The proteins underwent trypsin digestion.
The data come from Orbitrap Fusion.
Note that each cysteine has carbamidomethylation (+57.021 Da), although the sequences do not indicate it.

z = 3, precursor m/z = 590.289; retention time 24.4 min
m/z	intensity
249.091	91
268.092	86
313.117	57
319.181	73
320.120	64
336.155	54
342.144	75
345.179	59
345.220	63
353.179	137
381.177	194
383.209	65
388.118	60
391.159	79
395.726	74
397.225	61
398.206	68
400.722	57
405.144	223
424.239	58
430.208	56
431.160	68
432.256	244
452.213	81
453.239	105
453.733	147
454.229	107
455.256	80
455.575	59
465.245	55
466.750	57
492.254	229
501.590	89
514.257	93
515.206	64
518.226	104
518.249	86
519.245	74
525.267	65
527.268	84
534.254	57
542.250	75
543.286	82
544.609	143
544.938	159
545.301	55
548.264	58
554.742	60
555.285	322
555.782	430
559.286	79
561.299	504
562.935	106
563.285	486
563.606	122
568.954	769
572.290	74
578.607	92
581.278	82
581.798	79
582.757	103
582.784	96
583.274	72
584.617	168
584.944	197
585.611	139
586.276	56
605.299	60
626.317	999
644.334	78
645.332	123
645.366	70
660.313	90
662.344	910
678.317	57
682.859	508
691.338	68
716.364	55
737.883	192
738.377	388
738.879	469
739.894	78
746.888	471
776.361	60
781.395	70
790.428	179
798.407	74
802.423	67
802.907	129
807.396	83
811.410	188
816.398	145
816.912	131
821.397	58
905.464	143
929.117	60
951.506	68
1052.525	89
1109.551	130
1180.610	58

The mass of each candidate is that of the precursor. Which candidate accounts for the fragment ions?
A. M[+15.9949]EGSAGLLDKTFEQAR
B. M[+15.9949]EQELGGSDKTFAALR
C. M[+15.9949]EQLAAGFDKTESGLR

Which one? C, M[+15.9949]EQLAAGFDKTESGLR.

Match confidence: 0.99
Assignments:
y3	345.220
y4	432.256
y5	561.299
y6	662.344
y7	790.428
y7^2+	395.726
y8	905.464
y8^2+	453.239
y9	1052.525
y10	1109.551
y10^2+	555.285
y11	1180.610
y12^2+	626.317
y13^2+	682.859
y13^3+	455.575
y14^2+	746.888
y15^2+	811.410
b3	405.144
b4	518.226
b6	660.313
y5-H2O	543.286
y6-H2O	644.334
y6-NH3	645.332
y9-NH3^2+	518.249
y11-H2O^2+	581.798
y14-H2O^2+	737.883
y14-NH3^2+	738.377
y15-NH3^2+	802.907
b3-NH3	388.118
b4-CH4SO	454.229
b5-CH4SO	525.267
a2	249.091
parent-CH4SO^3+	568.954
parent-NH3^3+	584.617
int(GFD)	320.120
int(AGFD)	391.159
y10^2+ isotope	555.782
y14-NH3^2+ isotope	738.879